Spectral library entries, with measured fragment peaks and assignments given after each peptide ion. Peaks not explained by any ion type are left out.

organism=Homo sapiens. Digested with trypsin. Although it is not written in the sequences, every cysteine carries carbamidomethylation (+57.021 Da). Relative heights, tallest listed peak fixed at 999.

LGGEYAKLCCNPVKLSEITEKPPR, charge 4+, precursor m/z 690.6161
(228.138, 78) [b3];
(244.095, 51) [internal-GGE];
(255.147, 88) [y2-NH3];
(311.174, 54) [internal-NPV];
(312.159, 97) [internal-LSE-H2O];
(321.071, 89) [internal-CC];
(330.166, 200) [internal-LSE];
(350.136, 68) [internal-GEY];
(352.201, 451) [y3-NH3];
(363.207, 87) [internal-YAK];
(369.226, 999) [y3];
(421.176, 57) [internal-GEYA];
(431.215, 76) [internal-SEIT];
(434.154, 71) [internal-LCC];
(435.116, 177) [internal-CCN];
(438.308, 55) [internal-PVKL];
(479.309, 62) [y4-H2O];
(480.295, 123) [y4-NH3];
(492.248, 81) [internal-EYAK];
(497.323, 827) [y4];
(532.168, 73) [internal-CCNP];
(608.349, 75) [y5-H2O];
(626.364, 183) [y5];
(649.388, 64) [y11^2+];
(701.371, 62) [b7-H2O];
(710.400, 80) [y6-NH3];
(719.379, 148) [b7];
(727.408, 294) [y6];
(814.456, 63) [b8-H2O];
(832.461, 74) [b8];
(840.500, 262) [y7];
(969.544, 98) [y8];
(1038.554, 67) [y9-H2O];
(1056.568, 624) [y9];
(1151.656, 58) [y10-H2O];
(1169.666, 291) [y10];
(1266.565, 49) [b11];
(1297.749, 79) [y11]
Posterior probability: 0.99

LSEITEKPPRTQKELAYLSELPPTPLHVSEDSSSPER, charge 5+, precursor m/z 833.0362
(296.164, 94) [internal-PPT];
(312.156, 304) [b3-H2O];
(330.166, 380) [b3];
(348.204, 245) [internal-PLH];
(384.193, 382) [y3-NH3];
(401.216, 91) [y3];
(415.258, 143) [a4];
(443.251, 259) [b4];
(506.303, 262) [internal-PPTPL];
(526.290, 193) [b5-H2O];
(544.302, 190) [b5];
(575.287, 447) [y5];
(606.271, 87) [y11-H2O^2+];
(606.777, 106) [y11-H2O^2+ isotope];
(615.275, 471) [y11^2+];
(643.359, 398) [internal-PPTPLH];
(655.336, 87) [b6-H2O];
(662.317, 832) [y6];
(663.312, 383) [y12-NH3^2+];
(673.343, 135) [b6];
(708.415, 111) [internal-PPRTQK];
(720.347, 150) [y13^2+];
(754.935, 90) [b13^2+];
(777.347, 265) [y7];
(819.401, 289) [y15^2+];
(819.451, 82) [b14^2+];
(819.948, 98) [b14^2+ isotope];
(867.929, 599) [y16^2+];
(868.427, 902) [y16^2+ isotope];
(888.375, 92) [y8-H2O];
(898.487, 115) [b8];
(906.386, 107) [y8];
(975.404, 131) [y9-H2O];
(993.415, 999) [y9];
(1074.475, 104) [y10-H2O];
(1092.486, 473) [y10];
(1093.106, 90) [b19^2+];
(1229.544, 262) [y11];
(1439.698, 299) [y13]
Posterior probability: 0.99